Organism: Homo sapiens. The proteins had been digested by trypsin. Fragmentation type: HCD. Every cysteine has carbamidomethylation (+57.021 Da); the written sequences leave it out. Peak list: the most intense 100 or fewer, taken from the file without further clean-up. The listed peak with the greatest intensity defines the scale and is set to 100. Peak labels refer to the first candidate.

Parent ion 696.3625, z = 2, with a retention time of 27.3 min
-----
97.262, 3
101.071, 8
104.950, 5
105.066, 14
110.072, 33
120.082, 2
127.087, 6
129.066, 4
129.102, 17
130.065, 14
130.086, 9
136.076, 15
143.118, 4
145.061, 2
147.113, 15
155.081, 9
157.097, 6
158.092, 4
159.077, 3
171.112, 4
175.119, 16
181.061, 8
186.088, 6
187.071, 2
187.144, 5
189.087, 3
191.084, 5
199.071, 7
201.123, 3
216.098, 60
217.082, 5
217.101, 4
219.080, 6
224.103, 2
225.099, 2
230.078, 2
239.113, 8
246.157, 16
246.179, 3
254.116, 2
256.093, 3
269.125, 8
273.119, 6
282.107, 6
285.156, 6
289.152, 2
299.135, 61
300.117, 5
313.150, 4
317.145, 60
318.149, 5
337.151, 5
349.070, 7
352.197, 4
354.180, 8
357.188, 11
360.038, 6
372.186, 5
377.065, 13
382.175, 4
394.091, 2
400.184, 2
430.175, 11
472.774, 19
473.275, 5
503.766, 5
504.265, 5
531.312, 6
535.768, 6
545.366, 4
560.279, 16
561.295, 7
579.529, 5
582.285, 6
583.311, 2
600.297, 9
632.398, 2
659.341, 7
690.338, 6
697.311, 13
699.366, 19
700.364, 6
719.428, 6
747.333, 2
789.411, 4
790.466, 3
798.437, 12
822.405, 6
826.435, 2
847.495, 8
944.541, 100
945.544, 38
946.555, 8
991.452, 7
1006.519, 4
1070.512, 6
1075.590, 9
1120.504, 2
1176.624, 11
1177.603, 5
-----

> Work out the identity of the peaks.
ion	m/z
y1+	147.11
y2+	246.18
y5+	545.37
y6+	632.40
y7+	719.43
y8+	790.47
y9+	847.50
y10+	944.54
y10++	472.77
y11+	1075.59
y12+	1176.62
b2+	216.10
b3+	317.15
y1-H2O+	129.10
y1-NH3+	130.09
b2-NH3+	199.07
b3-H2O+	299.14
b3-NH3+	300.12
b4-H2O+	430.18
a3+	289.15
PG-CO internal	127.09
GA internal	129.07
PG internal	155.08
AS internal	159.08
SL internal	201.12
PGAS internal	313.15
PGASS internal	400.18
immonium Q	101.07
b2+ isotope	217.10
b3+ isotope	318.15
y10++ isotope	473.28
y10+ isotope	945.54
y10+ 2nd isotope	946.56

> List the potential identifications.
SQTMPGASSSLVVK
Match confidence: 99%

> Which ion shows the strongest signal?
That's y10+ at m/z 944.541, in other words the last 10 residues (PGASSSLVVK), charge 1+.

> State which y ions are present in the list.
y1, y2, y5, y6, y7, y8, y9, y10, y11 and y12.